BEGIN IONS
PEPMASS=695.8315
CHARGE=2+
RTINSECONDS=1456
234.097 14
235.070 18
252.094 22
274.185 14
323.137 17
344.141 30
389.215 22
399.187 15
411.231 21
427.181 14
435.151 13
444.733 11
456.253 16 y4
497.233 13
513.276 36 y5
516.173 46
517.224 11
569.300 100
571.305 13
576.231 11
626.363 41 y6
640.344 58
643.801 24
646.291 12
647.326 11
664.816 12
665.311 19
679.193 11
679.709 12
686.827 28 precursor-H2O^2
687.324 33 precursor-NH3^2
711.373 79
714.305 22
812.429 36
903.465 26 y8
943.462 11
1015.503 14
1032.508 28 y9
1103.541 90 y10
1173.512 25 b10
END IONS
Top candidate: (cam)-ETAENYLGHTAK
Probability: 55%
Alternative assignments: E(cam)TAENYLGHTAK (confidence 10%); another sequence or form (confidence 35%)
Localization is not certain.

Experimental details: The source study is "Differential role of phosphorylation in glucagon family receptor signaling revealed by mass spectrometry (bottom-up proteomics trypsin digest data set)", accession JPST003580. Organism(s): Homo sapiens. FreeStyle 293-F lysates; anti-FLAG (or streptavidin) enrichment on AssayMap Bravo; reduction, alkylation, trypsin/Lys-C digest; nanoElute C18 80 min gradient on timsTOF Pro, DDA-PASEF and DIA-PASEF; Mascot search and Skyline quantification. Sample conditions: strain: FreeStyle 293-F; material: cells; treatment: glucagon (1-29); dose: 1 µM; time: 10 min. Proteins were proteolysed with trypsin.